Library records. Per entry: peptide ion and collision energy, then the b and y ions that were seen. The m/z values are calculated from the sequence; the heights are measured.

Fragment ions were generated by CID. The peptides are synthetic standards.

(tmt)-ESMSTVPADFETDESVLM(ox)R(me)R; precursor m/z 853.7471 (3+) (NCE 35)
1) 303.181[2] (y(4)(2+))
2) 345.236[3] (y(2))
3) 359.213[12] (b(1))
4) 396.231[10] (y(6)(2+))
5) 446.245[9] (b(2))
6) 460.753[48] (y(7)(2+))
7) 492.271[2] (y(3))
8) 518.266[4] (y(8)(2+))
9) 568.790[10] (y(9)(2+))
10) 577.285[11] (b(3))
11) 605.355[2] (y(4))
12) 633.311[3] (y(10)(2+))
13) 664.317[13] (b(4))
14) 704.424[3] (y(5))
15) 706.846[100] (y(11)(2+))
16) 764.359[9] (y(12)(2+))
17) 765.365[37] (b(5))
18) 791.456[5] (y(6))
19) 799.878[6] (y(13)(2+))
20) 864.433[74] (b(6))
21) 897.938[9] (y(15)(2+))
22) 920.498[4] (y(7))
23) 948.462[8] (y(16)(2+))
24) 961.486[6] (b(7))
25) 991.978[17] (y(17)(2+))
26) 1032.523[6] (b(8))
27) 1035.525[1] (y(8))
28) 1057.498[13] (y(18)(2+))
29) 1101.014[27] (y(19)(2+))
30) 1136.573[3] (y(9))
31) 1147.550[64] (b(9))
32) 1193.061[21] (b(19)(2+))
33) 1265.615[1] (y(10))
34) 1294.619[4] (b(10))
35) 1412.684[3] (y(11))
36) 1423.661[9] (b(11))
37) 1524.709[1] (b(12))
38) 1639.736[23] (b(13))
39) 1768.778[6] (b(14))

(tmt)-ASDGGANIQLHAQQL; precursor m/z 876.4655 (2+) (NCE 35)
1) 260.160[2] (y(2))
2) 301.207[4] (b(1))
3) 388.219[9] (y(3))
4) 459.256[3] (y(4))
5) 503.266[42] (b(3))
6) 532.796[2] (y(9)(2+))
7) 560.288[5] (b(4))
8) 568.315[1] (y(10)(2+))
9) 596.315[31] (y(5))
10) 617.309[6] (b(5))
11) 625.336[2] (y(12)(2+))
12) 647.341[43] (b(11)(2+))
13) 682.860[56] (b(12)(2+))
14) 688.346[16] (b(6))
15) 709.399[20] (y(6))
16) 726.365[5] (y(14)(2+))
17) 746.889[75] (b(13)(2+))
18) 802.389[44] (b(7))
19) 810.918[100] (b(14)(2+))
20) 837.458[20] (y(7))
21) 915.473[28] (b(8))
22) 950.542[7] (y(8))
23) 1043.532[51] (b(9))
24) 1064.585[7] (y(9))
25) 1135.622[4] (y(10))
26) 1156.616[75] (b(10))
27) 1192.643[2] (y(11))
28) 1249.665[34] (y(12))
29) 1293.675[23] (b(11))
30) 1364.712[24] (b(12))
31) 1451.724[5] (y(14))
32) 1492.771[2] (b(13))

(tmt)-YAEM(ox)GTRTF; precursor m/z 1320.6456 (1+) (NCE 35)
1) 393.234[4] (b(1))
2) 423.235[11] (y(3))
3) 464.271[9] (b(2))
4) 524.283[4] (y(4))
5) 581.304[26] (y(5))
6) 593.313[26] (b(3))
7) 728.340[100] (y(6))
8) 740.349[6] (b(4))
9) 857.382[4] (y(7))
10) 898.418[7] (b(6))
11) 928.419[9] (y(8))
12) 1054.519[76] (b(7))
13) 1155.567[67] (b(8))

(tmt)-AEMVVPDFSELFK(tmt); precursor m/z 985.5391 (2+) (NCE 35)
1) 301.207[2] (b(1))
2) 376.276[9] (y(1))
3) 430.250[17] (b(2))
4) 523.344[6] (y(2))
5) 557.803[1] (y(7)(2+))
6) 561.290[24] (b(3))
7) 636.428[9] (y(3))
8) 660.359[53] (b(4))
9) 705.398[1] (y(10)(2+))
10) 759.427[67] (b(5))
11) 765.471[3] (y(4))
12) 852.503[4] (y(5))
13) 856.480[2] (b(6))
14) 971.507[18] (b(7))
15) 999.571[21] (y(6))
16) 1114.598[5] (y(7))
17) 1118.575[2] (b(8))
18) 1205.607[2] (b(9))
19) 1211.651[100] (y(8))
20) 1310.719[27] (y(9))
21) 1334.650[4] (b(10))
22) 1409.788[9] (y(10))
23) 1447.734[3] (b(11))
24) 1540.828[7] (y(11))
25) 1594.802[4] (b(12))
26) 1669.871[2] (y(12))

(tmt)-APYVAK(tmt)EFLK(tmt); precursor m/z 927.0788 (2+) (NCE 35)
1) 301.207[12] (b(1))
2) 376.276[16] (y(1))
3) 398.260[1] (b(2))
4) 489.360[7] (y(2))
5) 544.847[2] (b(6)(2+))
6) 561.323[10] (b(3))
7) 561.868[3] (y(5)(2+))
8) 597.387[5] (y(6)(2+))
9) 609.368[7] (b(7)(2+))
10) 636.428[17] (y(3))
11) 646.921[4] (y(7)(2+))
12) 660.392[11] (b(4))
13) 682.903[12] (b(8)(2+))
14) 728.452[2] (y(8)(2+))
15) 731.429[7] (b(5))
16) 739.445[10] (b(9)(2+))
17) 765.471[13] (y(4))
18) 776.979[100] (y(9)(2+))
19) 1088.687[9] (b(6))
20) 1122.729[12] (y(5))
21) 1193.766[23] (y(6))
22) 1217.729[14] (b(7))
23) 1292.834[8] (y(7))
24) 1364.798[8] (b(8))
25) 1455.898[2] (y(8))
26) 1477.882[11] (b(9))
27) 1552.950[42] (y(9))

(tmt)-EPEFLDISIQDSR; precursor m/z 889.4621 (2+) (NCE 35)
1) 262.151[9] (y(2))
2) 359.213[30] (b(1))
3) 377.178[3] (y(3))
4) 456.266[2] (b(2))
5) 505.237[4] (y(4))
6) 523.777[7] (y(9)(2+))
7) 585.308[14] (b(3))
8) 618.321[4] (y(5))
9) 661.833[1] (y(11)(2+))
10) 705.353[8] (y(6))
11) 710.359[4] (y(12)(2+))
12) 732.377[9] (b(4))
13) 818.437[100] (y(7))
14) 845.461[15] (b(5))
15) 933.464[9] (y(8))
16) 960.488[90] (b(6))
17) 1046.548[7] (y(9))
18) 1073.572[7] (b(7))
19) 1160.604[6] (b(8))
20) 1193.616[14] (y(10))
21) 1273.688[6] (b(9))
22) 1322.659[1] (y(11))
23) 1401.746[4] (b(10))
24) 1419.711[49] (y(12))
25) 1516.773[32] (b(11))
26) 1603.805[3] (b(12))

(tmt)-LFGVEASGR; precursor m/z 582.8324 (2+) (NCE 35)
1) 175.119[4] (y(1))
2) 232.140[2] (y(2))
3) 319.172[3] (y(3))
4) 343.254[43] (b(1))
5) 390.210[77] (y(4))
6) 490.323[23] (b(2))
7) 519.252[12] (y(5))
8) 547.344[19] (b(3))
9) 618.321[16] (y(6))
10) 646.413[40] (b(4))
11) 675.342[44] (y(7))
12) 775.455[100] (b(5))
13) 822.410[100] (y(8))
14) 846.492[33] (b(6))
15) 933.524[21] (b(7))
16) 990.546[15] (b(8))

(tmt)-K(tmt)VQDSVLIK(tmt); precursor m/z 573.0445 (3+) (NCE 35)
1) 294.218[3] (b(1)(2+))
2) 343.752[3] (b(2)(2+))
3) 376.276[21] (y(1))
4) 407.781[8] (b(3)(2+))
5) 465.295[100] (b(4)(2+))
6) 489.360[18] (y(2))
7) 508.811[20] (b(5)(2+))
8) 558.345[41] (b(6)(2+))
9) 587.428[1] (b(1))
10) 602.444[23] (y(3))
11) 614.887[35] (b(7)(2+))
12) 671.429[13] (b(8)(2+))
13) 686.497[1] (b(2))
14) 701.512[5] (y(4))
15) 788.544[28] (y(5))
16) 903.571[4] (y(6))
17) 929.582[2] (b(4))
18) 1031.630[2] (y(7))
19) 1228.767[1] (b(7))

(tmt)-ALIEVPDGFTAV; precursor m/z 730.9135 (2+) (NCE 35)
1) 290.171[6] (y(3))
2) 414.291[6] (b(2))
3) 527.375[6] (b(3))
4) 656.418[10] (b(4))
5) 706.341[74] (y(7))
6) 755.486[100] (b(5))
7) 805.409[6] (y(8))
8) 934.452[6] (y(9))
9) 967.566[3] (b(7))
10) 1024.588[3] (b(8))
11) 1171.656[19] (b(9))
12) 1272.704[3] (b(10))

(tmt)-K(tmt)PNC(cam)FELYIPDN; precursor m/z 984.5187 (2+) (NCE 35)
1) 345.140[5] (y(3))
2) 458.225[1] (y(4))
3) 587.428[4] (b(1))
4) 617.836[10] (b(6)(2+))
5) 674.378[27] (b(7)(2+))
6) 755.910[93] (b(8)(2+))
7) 798.524[8] (b(3))
8) 812.452[100] (b(9)(2+))
9) 918.492[13] (b(11)(2+))
10) 1234.665[2] (b(6))
11) 1347.750[3] (b(7))
12) 1510.813[3] (b(8))
13) 1623.897[10] (b(9))

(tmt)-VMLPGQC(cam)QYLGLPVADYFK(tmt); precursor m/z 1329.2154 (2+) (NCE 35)
1) 376.276[1] (y(1))
2) 460.279[19] (b(2))
3) 523.344[7] (y(2))
4) 573.363[29] (b(3))
5) 686.407[33] (y(3))
6) 727.437[2] (b(5))
7) 801.434[10] (y(4))
8) 855.496[6] (b(6))
9) 872.472[14] (y(5))
10) 971.540[2] (y(6))
11) 1015.527[3] (b(7))
12) 1043.037[12] (y(16)(2+))
13) 1068.593[100] (y(7))
14) 1099.579[3] (y(17)(2+))
15) 1143.585[7] (b(8))
16) 1181.677[8] (y(8))
17) 1238.698[35] (y(9))
18) 1306.649[12] (b(9))
19) 1351.782[13] (y(10))
20) 1419.733[24] (b(10))
21) 1476.754[15] (b(11))
22) 1514.846[9] (y(11))
23) 1589.838[42] (b(12))
24) 1642.904[3] (y(12))
25) 1785.959[7] (b(14))
26) 1802.935[6] (y(13))
27) 1856.996[4] (b(15))
28) 1972.023[12] (b(16))
29) 1988.015[2] (y(15))